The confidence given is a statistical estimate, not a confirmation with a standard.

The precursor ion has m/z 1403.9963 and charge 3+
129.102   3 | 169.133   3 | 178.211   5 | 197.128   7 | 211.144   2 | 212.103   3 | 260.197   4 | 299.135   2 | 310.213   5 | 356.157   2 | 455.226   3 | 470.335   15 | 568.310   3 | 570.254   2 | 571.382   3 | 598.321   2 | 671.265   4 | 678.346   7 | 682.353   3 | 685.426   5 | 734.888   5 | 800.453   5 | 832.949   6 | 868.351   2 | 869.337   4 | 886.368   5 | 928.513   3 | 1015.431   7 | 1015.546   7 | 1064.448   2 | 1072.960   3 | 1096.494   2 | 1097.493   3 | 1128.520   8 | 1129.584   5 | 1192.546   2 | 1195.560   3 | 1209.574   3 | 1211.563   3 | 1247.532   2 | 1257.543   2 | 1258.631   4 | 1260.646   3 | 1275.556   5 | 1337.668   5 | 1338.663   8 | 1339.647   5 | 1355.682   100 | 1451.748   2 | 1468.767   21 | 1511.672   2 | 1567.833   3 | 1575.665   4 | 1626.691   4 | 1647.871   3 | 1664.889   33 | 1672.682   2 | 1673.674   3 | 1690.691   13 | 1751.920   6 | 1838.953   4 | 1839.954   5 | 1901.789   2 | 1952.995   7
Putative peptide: GVEENNKDELM[+15.9949]QGDDPNSGVINSSPVLPENSQDNTPILK (confidence 0.99)
Formula: C174H281N49O70S
Calculated mass: 4208.9656 Da
Precursor mass error: +0.4 ppm
Observed mass: 4208.967 Da
Annotation:
129.102   3 a2 | 169.133   3 internal PV-CO | 178.211   5 ? | 197.128   7 internal PV | 211.144   2 internal LP | 212.103   3 internal PN | 260.197   4 y2 | 299.135   2 internal PNS | 310.213   5 internal PVL | 356.157   2 internal PNSG | 455.226   3 internal PNSGV | 470.335   15 y4 | 568.310   3 internal PNSGVI | 570.254   2 ? | 571.382   3 y5 | 598.321   2 ? | 671.265   4 internal PENSQD | 678.346   7 y12++ | 682.353   3 ? | 685.426   5 y6 | 734.888   5 y13++ | 800.453   5 y7 | 832.949   6 y15++ | 868.351   2 ? | 869.337   4 ? | 886.368   5 ? | 928.513   3 y8 | 1015.431   7 b9 | 1015.546   7 y9 | 1064.448   2 b20-NH3++ | 1072.960   3 b20++ | 1096.494   2 ? | 1097.493   3 ? | 1128.520   8 b10 | 1129.584   5 y10 | 1192.546   2 ? | 1195.560   3 ? | 1209.574   3 ? | 1211.563   3 b11-CH4SO | 1247.532   2 ? | 1257.543   2 b11-H2O | 1258.631   4 y11 | 1260.646   3 y24++ | 1275.556   5 b11 | 1337.668   5 y12-H2O | 1338.663   8 y12-NH3 | 1339.647   5 y12-NH3 13C | 1355.682   100 y12 | 1451.748   2 y13-NH3 | 1468.767   21 y13 | 1511.672   2 b14-CH4SO | 1567.833   3 y14 | 1575.665   4 b14 | 1626.691   4 b15-CH4SO | 1647.871   3 y15-NH3 | 1664.889   33 y15 | 1672.682   2 b15-H2O | 1673.674   3 b15-NH3 | 1690.691   13 b15 | 1751.920   6 y16 | 1838.953   4 y17 | 1839.954   5 y17 13C | 1901.789   2 b17 | 1952.995   7 y18

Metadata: Sampled organism(s): Borreliella burgdorferi. Experimental condition: run type: fraction series; strain: B31-5A4; extract: total proteome, high pH reversed-phase fractionation; fraction: fraction 10.